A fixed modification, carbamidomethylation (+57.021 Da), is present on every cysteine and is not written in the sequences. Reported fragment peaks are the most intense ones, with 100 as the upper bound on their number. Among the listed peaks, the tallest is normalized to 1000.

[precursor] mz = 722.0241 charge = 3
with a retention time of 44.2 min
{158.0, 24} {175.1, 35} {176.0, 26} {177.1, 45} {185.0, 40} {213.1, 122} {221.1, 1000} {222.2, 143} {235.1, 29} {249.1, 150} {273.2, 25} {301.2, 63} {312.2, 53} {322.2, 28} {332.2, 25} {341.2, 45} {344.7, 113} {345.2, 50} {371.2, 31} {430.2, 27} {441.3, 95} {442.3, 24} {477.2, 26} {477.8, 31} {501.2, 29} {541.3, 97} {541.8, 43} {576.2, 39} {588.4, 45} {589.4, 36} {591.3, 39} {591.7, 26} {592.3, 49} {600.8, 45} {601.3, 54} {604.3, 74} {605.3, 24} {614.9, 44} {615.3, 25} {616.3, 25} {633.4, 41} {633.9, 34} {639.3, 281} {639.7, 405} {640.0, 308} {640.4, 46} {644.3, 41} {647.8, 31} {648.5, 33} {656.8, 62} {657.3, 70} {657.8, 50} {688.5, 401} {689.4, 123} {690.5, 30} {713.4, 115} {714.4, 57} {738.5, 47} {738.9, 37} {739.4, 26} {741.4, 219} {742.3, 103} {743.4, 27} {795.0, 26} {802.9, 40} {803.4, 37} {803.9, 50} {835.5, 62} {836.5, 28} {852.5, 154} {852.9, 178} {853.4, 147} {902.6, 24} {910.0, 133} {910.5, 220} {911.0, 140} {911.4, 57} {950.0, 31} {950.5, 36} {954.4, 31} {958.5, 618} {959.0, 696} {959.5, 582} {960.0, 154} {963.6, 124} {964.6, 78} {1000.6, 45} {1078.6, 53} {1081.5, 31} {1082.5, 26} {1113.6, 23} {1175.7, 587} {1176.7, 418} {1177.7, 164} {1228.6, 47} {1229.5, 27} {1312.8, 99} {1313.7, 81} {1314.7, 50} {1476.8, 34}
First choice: TFPDVEYHPDQFPGLVFR
Probability correct: 99%
Not ruled out: none
Precursor error: +3.7 ppm | Explained intensity: 44% | Bonds covered: 13 of 17 | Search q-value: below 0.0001
Fragment ions: 175.1 is y1; 221.1 is a2; 249.1 is b2; 322.2 is y2; 344.7 is y6^2; 588.4 is y10^2; 591.3 is y5; 639.7 is y16^3; 688.5 is y6; 738.5 is y12^2; 802.9 is y13^2; 835.5 is y7; 836.5 is y7 isotope; 852.5 is b7 or y14^2; 910.0 is y15^2; 958.5 is y16^2; 963.6 is y8; 964.6 is y8 isotope; 1078.6 is y9; 1175.7 is y10; 1176.7 is y10 isotope; 1312.8 is y11; 1313.7 is y11 isotope; 1476.8 is b12

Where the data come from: The sample was taken from Nitrosopumilus maritimus SCM1. Cleaved with trypsin. Data were collected on Orbitrap Fusion. MS2 resolution: low (0.5 m/z tolerance).